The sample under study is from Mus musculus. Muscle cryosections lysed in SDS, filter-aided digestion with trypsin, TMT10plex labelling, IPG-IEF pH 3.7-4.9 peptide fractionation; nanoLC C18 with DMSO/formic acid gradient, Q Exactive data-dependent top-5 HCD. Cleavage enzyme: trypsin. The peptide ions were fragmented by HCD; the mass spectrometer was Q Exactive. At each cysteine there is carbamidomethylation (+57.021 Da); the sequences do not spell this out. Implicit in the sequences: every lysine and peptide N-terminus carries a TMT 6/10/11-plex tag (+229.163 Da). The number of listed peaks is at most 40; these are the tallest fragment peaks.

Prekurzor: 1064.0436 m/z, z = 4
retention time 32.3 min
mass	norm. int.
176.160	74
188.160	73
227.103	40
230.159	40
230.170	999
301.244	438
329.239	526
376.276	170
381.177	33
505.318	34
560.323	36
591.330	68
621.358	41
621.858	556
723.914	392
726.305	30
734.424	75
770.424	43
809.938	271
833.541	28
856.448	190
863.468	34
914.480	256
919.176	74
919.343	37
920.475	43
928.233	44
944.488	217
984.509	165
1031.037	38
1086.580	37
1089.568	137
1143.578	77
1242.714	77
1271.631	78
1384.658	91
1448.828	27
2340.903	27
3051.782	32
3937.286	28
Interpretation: VPQESKDPAEGN[+0.9840]GAQPEATPGDGDKPEETQEK
Confidence: 85%
Modifications: deamidation on N12; Calculated mass: 4252.1431 Da; Cleavages seen: 14 of 31; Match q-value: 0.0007; Precursor neutral mass: 4252.145 Da; Stretches of unproven order: P2-S5, K6-D7, P8-N12, G13-A14, P16-T19, P20-D22, G23-D24, P26-E27, T29-Q30
Interpreted peaks:
tag ion 230.170
b7 2+ 621.858
b1 329.239
a1 301.244
y8 2+ 723.914
y10 2+ 809.938
internal-PQESKD 914.480
y13 2+ 944.488
b12 2+ 856.448
y1 376.276
b15 2+ 984.509
y7 1089.568
y20 2+ 1271.631
y17 2+ 1143.578
b7 1242.714
y4 734.424
b14 2+ 920.475
b5 770.424
internal-PE 227.103
internal-SKD 560.323
y2 505.318
y5 863.468